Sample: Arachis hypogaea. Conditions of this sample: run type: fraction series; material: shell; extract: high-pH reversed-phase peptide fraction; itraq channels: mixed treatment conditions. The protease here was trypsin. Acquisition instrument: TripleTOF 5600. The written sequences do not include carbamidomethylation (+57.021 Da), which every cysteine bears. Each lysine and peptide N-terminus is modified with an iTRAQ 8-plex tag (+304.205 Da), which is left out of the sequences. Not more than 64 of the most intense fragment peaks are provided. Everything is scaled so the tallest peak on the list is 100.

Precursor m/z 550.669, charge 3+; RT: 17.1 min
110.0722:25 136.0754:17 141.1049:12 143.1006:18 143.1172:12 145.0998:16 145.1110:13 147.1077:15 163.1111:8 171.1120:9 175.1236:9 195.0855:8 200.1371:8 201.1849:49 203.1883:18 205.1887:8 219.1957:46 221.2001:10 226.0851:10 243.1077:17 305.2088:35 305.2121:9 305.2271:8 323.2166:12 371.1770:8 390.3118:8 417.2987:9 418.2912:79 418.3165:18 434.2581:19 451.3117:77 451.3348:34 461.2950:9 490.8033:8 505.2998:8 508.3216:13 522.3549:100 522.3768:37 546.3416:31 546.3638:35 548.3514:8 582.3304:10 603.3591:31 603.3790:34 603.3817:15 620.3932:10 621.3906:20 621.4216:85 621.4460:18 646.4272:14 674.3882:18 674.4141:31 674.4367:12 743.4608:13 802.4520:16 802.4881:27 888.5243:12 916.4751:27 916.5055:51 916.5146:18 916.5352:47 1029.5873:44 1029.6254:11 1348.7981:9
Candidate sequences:
  IQGAQNIVAK (99%)
Calculated monoisotopic mass: 1649.0086 Da; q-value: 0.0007; Neutral mass: 1648.985 Da; Residues whose order the peaks leave open: none
Ion assignments: {"305.2121": "tag ion", "418.2912": "b1+", "451.3117": "y1+", "522.3549": "y2+", "546.3638": "b2+", "603.3790": "b3+", "621.4216": "y3+", "674.4141": "b4+", "802.4881": "b5+", "888.5243": "a6+", "916.5146": "b6+", "1029.5873": "b7+"}